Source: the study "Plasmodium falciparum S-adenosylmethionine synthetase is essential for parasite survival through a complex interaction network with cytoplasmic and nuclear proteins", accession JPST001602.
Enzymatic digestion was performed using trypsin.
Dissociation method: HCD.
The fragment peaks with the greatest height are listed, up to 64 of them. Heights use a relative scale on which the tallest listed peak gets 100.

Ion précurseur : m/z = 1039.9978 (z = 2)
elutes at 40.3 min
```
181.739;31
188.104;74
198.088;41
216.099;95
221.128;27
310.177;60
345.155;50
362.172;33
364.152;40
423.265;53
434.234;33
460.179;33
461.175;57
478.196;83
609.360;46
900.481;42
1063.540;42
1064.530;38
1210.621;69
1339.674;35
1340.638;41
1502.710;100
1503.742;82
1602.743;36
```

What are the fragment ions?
{"y2 +YK": 310.18, "y3 +I": 423.27, "y5 +SV": 609.36, "y7 +YQ": 900.48, "y8 +Y": 1063.54, "y9 +F": 1210.62, "y10 +E": 1339.67, "y11 +Y": 1502.71, "b2 +NT": 216.10, "b4 +FD": 478.20, "b2-H2O": 198.09, "b3-H2O": 345.16, "b4-H2O": 460.18, "b4-NH3": 461.18, "a2": 188.10, "internal-FDV": 362.17, "internal-TFD": 364.15}

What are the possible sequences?
NTFDVYEFYYQSVIYK (confident)

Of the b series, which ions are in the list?
b2 and b4.

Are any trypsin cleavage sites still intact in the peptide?
None.

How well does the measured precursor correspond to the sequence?
The calculated m/z comes out at 1039.9909, for an error of +6.6 ppm.